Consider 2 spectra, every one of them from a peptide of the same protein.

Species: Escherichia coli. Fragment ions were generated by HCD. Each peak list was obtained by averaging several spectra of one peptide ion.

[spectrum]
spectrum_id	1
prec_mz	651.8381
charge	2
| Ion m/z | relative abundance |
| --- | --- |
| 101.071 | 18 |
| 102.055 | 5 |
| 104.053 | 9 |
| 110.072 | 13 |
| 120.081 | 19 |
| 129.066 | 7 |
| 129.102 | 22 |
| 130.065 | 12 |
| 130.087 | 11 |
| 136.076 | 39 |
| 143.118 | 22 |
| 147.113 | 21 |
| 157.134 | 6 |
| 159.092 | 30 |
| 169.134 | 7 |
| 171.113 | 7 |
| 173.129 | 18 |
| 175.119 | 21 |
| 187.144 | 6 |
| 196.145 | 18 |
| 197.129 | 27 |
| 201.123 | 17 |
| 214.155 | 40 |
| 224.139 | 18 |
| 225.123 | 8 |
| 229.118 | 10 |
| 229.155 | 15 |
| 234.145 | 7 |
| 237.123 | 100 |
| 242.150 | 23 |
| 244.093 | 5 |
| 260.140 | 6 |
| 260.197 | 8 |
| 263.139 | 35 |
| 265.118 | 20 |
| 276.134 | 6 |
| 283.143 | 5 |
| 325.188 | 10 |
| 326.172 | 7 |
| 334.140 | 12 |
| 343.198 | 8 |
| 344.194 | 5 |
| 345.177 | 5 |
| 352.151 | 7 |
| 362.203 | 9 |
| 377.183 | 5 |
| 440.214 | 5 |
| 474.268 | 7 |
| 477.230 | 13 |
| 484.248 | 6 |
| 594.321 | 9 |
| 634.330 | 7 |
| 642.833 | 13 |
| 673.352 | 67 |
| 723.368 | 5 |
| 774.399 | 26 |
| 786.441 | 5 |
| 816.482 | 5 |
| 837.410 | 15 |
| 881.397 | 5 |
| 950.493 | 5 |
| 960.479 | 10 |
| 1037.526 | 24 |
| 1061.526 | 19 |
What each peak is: 101.071 = a1, 129.102 = y1-H2O, 130.087 = y1-NH3, 147.113 = y1, 159.092 = imm. W, 214.155 = a2, 224.139 = b2-H2O, 225.123 = b2-NH3, 234.145 = y2, 242.150 = b2, 325.188 = b3-H2O, 326.172 = b3-NH3, 343.198 = b3, 344.194 = y3-H2O, 345.177 = y3-NH3, 362.203 = y3, 440.214 = internal PVDQ, 477.230 = y4, 484.248 = internal WTPV, 642.833 = precursor-H2O^2, 673.352 = y6, 774.399 = y7, 960.479 = y8, 1061.526 = y9
Candidate: QLTWTPVDQSK, confident, 99%

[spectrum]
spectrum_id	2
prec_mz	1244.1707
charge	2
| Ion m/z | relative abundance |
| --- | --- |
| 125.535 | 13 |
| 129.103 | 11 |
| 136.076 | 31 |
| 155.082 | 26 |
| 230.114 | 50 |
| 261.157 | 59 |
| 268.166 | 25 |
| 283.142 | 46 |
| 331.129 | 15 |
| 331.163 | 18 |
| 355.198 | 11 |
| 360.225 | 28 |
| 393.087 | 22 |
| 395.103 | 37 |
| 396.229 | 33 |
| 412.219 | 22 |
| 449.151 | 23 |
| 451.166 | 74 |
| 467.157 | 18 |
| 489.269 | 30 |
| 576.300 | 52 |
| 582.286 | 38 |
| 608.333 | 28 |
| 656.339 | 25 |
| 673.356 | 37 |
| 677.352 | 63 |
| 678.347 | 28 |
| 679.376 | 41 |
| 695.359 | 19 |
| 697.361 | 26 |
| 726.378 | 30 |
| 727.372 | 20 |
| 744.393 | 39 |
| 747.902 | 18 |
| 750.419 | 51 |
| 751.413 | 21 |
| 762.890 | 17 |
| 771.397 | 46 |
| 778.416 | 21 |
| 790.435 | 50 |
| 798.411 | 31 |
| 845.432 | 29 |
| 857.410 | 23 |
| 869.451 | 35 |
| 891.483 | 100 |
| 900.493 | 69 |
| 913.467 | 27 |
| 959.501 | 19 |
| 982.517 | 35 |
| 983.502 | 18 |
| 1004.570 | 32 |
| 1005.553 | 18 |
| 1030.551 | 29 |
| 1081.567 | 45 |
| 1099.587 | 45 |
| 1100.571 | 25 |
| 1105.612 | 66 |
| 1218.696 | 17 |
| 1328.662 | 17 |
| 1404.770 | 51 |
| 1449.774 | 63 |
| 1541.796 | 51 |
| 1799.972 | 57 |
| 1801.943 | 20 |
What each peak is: 129.103 = y1-H2O, 136.076 = imm. Y, 261.157 = y2, 268.166 = b3, 283.142 = internal PAN, 355.198 = internal SVPA, 360.225 = y3, 396.229 = internal PANI, 489.269 = y4, 576.300 = y5, 582.286 = internal PANIGE, 677.352 = y6, 678.347 = y6 iso1, 750.419 = y14-H2O^2, 790.435 = y7, 891.483 = y8, 900.493 = y17^2, 1004.570 = y9, 1105.612 = y10, 1218.696 = y11, 1404.770 = y13, 1799.972 = y17
Candidate: PVAAYSVPANIGELTLTLTSEVNK, confident, 98%

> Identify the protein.
Maltose operon periplasmic protein (malM, P03841).

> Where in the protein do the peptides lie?
QLTWTPVDQSK (48-58), PVAAYSVPANIGELTLTLTSEVNK (79-102).

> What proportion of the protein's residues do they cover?
In residues: 35 of 306, or 11%.